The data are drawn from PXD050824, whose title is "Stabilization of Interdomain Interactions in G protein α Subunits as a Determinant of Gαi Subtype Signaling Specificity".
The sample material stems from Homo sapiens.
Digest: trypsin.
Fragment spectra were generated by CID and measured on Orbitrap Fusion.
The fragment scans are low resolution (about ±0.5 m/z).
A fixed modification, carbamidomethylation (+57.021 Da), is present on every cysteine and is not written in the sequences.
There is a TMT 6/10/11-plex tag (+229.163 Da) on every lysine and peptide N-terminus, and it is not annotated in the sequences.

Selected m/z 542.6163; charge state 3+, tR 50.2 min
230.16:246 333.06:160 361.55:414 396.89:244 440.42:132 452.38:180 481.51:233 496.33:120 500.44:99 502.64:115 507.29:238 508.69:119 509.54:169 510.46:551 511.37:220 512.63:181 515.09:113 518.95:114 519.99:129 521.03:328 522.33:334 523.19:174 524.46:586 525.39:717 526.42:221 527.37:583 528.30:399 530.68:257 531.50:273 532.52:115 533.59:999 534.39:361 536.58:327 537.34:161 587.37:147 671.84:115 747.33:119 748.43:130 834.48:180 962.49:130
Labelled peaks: 500.44 (y4); 587.37 (y5); 747.33 (y6); 834.48 (y7); 962.49 (y9); 481.51 (y9²⁺); 527.37 (b3); 333.06 (b4²⁺); 396.89 (b6²⁺); 440.42 (b7²⁺); 536.58 (p-H2O³⁺)
What it could be: {"LALHGASCSTHSR": "almost certain, 99%"}
Monoisotopic mass: 1624.8307 Da; Mass error: -2.2 ppm; Share of listed intensity explained: 23%; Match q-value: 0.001; Source protein: Ubiquitin carboxyl-terminal hydrolase 54 (USP54, Q70EL1); Location: 832-844; Organism: Homo sapiens; Precursor neutral mass: 1624.827 Da; Order not shown by the fragments: L1-L3, G5-A6, T10-R13